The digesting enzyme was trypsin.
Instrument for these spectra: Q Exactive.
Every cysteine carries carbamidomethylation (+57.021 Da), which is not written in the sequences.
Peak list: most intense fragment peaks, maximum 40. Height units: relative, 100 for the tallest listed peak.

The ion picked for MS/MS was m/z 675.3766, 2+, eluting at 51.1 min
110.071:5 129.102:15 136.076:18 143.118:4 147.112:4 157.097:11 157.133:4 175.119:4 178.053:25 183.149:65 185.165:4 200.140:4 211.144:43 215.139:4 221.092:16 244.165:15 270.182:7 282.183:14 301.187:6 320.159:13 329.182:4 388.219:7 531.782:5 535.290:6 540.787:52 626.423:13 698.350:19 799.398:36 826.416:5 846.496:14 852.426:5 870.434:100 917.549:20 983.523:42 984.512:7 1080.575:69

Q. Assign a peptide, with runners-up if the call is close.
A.
1. VGLPLATYFSGPK [99%]

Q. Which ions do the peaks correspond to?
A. 129.102 (a2), 136.076 (immonium Y), 147.112 (y1), 157.097 (b2), 183.149 (int(LP-CO)), 211.144 (int(LP)), 244.165 (y2), 270.182 (b3), 282.183 (int(PLA)), 301.187 (y3), 388.219 (y4), 531.782 (y10-H2O++), 535.290 (y5), 540.787 (y10++), 698.350 (y6), 799.398 (y7), 852.426 (y8-H2O), 870.434 (y8), 983.523 (y9), 1080.575 (y10)

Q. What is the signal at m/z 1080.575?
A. That's y10 at m/z 1080.575, in other words the last 10 residues (PLATYFSGPK), charge 1+.

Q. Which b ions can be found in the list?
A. b2 and b3.

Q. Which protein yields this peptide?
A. Glycerol kinase (glpK, A0A9R0U6E9), residues 128 to 140.